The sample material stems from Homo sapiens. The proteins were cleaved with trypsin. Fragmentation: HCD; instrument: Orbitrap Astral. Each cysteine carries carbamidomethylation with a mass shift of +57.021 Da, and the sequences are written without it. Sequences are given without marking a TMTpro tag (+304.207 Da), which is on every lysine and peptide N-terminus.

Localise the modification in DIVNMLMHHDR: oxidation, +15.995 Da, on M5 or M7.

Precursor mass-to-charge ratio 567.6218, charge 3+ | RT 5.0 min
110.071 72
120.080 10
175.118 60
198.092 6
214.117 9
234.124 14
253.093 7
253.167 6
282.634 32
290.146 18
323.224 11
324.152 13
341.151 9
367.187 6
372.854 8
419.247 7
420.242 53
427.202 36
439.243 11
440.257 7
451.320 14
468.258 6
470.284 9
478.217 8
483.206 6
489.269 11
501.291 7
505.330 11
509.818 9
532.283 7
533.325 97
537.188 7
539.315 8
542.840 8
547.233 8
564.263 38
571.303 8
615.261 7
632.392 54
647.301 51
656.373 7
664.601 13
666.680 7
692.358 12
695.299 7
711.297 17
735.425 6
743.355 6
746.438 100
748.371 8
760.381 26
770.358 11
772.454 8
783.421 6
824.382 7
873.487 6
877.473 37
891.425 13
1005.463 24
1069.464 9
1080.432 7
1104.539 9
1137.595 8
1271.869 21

It is M7, and not M5, that fits y5 at 711.297, y6 at 824.382 and b5 at 877.473. Position of the modification: M7. Written out: DIVNMLM[Oxidation]HHDR.

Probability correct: 0.99
Interpreted peaks:
175.118: y1
290.146: y2
427.202: y3
564.263: y4
282.634: y4²⁺
711.297: y5
824.382: y6
478.217: y7²⁺
1069.464: y8
420.242: b1
533.325: b2
632.392: b3
746.438: b4
877.473: b5
1137.595: b7
547.233: y4-NH3
647.301: y5-CH4SO
760.381: y6-CH4SO
891.425: y7-CH4SO
1005.463: y8-CH4SO
1104.539: y9-CH4SO
505.330: a2
214.117: VN internal
253.093: HD internal
537.188: M[Oxidation]HHD internal
110.071: imm(H)